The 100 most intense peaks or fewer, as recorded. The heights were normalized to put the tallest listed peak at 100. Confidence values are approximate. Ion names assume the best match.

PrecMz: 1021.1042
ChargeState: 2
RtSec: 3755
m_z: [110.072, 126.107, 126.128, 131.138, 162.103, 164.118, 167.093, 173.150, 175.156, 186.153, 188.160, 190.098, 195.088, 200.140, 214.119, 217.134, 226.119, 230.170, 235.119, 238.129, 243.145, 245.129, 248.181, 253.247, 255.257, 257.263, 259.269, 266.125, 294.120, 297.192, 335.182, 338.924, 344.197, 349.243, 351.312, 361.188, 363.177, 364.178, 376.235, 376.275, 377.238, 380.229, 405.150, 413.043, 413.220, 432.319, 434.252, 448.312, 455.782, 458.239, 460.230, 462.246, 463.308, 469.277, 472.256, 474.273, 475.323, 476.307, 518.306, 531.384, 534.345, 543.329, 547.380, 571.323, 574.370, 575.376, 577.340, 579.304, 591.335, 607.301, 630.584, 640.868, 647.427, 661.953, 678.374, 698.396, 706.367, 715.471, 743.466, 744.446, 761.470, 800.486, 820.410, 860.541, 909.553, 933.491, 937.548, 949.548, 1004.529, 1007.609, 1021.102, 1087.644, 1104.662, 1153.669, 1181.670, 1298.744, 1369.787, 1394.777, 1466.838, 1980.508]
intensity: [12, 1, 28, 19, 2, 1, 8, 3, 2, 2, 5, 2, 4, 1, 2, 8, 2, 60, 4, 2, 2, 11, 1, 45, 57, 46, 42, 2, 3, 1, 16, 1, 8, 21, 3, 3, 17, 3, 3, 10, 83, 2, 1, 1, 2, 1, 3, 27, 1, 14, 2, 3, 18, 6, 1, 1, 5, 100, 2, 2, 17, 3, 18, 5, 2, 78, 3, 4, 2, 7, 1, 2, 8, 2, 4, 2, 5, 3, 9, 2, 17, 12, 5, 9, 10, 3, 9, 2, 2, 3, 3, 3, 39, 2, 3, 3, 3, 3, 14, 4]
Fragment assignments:
* 110.072 = Imm-H
* 126.128 = reporter
* 131.138 = reporter
* 167.093 = GH-CO internal
* 195.088 = GH internal
* 214.119 = VN internal
* 217.134 = PF-CO internal
* 226.119 = PAG internal
* 230.170 = whole tag
* 235.119 = HP internal
* 245.129 = PF internal
* 266.125 = AGH internal
* 344.197 = PFV internal
* 349.243 = a1
* 361.188 = FVN internal
* 363.177 = PAGH internal
* 364.178 = PAGH internal+i
* 376.275 = y1
* 377.238 = b1
* 448.312 = a2
* 458.239 = PFVN internal
* 460.230 = PAGHP internal
* 463.308 = y2
* 469.277 = b7^2
* 474.273 = FVNI internal
* 476.307 = b2
* 534.345 = y3
* 547.380 = a3
* 571.323 = PFVNI internal
* 575.376 = b3
* 591.335 = b9^2
* 607.301 = PAGHPF internal
* 640.868 = b10^2
* 647.427 = y4
* 715.471 = a5
* 743.466 = b5
* 744.446 = y5-NH3
* 761.470 = y5
* 800.486 = b6
* 860.541 = y6
* 909.553 = a7
* 937.548 = b7
* 1007.609 = y7
* 1021.102 = precursor^2
* 1087.644 = y8-NH3
* 1104.662 = y8
* 1153.669 = a9
* 1181.670 = b9
* 1298.744 = y10
* 1369.787 = y11
* 1394.777 = b11
* 1466.838 = y12
Best hit: [TMT6plex]-FVVPAGHPFVNIASK[TMT6plex] (secure, 99%)
Modified residues: a TMT 6/10/11-plex tag on the N-terminus and a TMT 6/10/11-plex tag on K15
Explained intensity: 71%
Protein match: p54 protein (p54, O49927)
Protein positions: 394-408
Organism: Pisum sativum
Peptide ends: one end was not made by the enzyme

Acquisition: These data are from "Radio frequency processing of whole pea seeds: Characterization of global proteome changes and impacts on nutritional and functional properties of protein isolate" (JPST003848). The sample was prepared from Lathyrus oleraceus subsp. oleraceus. Conditions of this sample: material: seed protein isolate. enzyme=trypsin. MS used: Q Exactive.